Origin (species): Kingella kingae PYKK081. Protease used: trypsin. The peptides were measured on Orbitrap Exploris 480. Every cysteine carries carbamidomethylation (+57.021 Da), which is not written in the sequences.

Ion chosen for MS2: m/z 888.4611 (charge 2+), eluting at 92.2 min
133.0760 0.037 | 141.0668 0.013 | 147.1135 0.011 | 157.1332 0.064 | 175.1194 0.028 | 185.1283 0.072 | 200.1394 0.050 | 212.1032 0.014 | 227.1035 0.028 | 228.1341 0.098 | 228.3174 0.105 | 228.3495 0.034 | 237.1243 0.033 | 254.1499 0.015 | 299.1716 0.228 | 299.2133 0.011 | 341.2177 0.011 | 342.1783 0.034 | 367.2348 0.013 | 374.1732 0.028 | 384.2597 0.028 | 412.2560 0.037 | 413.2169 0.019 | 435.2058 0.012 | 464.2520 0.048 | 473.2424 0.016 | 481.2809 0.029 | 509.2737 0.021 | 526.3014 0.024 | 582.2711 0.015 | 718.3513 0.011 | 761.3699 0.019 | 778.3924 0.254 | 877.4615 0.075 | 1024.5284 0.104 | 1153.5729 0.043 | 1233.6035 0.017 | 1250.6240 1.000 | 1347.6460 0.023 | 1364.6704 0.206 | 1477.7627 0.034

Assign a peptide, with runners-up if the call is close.
ALNLNPEFVPVFMER
How sure: 0.99

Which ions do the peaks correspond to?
[(157.13, "a(2)"), (175.12, "y(1)"), (185.13, "b(2)"), (200.14, "internal LN-CO"), (212.10, "internal NP"), (227.10, "internal PE"), (228.13, "internal LN"), (299.17, "b(3)"), (341.22, "internal LNL"), (342.18, "internal NLN"), (374.17, "internal PEF"), (384.26, "a(4)"), (412.26, "b(4)"), (435.21, "y(3)"), (473.24, "internal PEFV"), (509.27, "b(5)-NH3"), (526.30, "b(5)"), (582.27, "y(4)"), (761.37, "y(6)-NH3"), (778.39, "y(6)"), (877.46, "y(7)"), (1024.53, "y(8)"), (1153.57, "y(9)"), (1233.60, "y(10)-NH3"), (1250.62, "y(10)"), (1347.65, "y(11)-NH3"), (1364.67, "y(11)"), (1477.76, "y(12)")]

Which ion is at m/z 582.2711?
That peak, m/z 582.2711, is y(4): the last 4 residues (FMER), charge 1+.

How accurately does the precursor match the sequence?
Theory gives m/z 888.4611; the error is then 0.0 ppm.